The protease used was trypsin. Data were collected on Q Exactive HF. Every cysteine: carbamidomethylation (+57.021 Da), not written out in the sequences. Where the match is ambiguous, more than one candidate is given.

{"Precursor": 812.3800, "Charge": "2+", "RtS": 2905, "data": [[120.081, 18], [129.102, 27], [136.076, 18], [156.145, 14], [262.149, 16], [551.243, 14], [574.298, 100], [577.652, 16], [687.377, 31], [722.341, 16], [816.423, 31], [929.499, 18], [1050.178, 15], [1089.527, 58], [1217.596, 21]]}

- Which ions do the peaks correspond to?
  imm. F (120.08), y2 (262.15), y5 (574.30), y6 (687.38), y7 (816.42), y8 (929.50), y9 (1089.53), y10 (1217.60)

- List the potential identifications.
  MFQQCLELPSQSR
Confidence in the match: highly likely

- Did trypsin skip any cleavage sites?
  The peptide contains none.

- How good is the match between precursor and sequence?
  The calculated m/z is 812.3845, so the error is -5.6 ppm.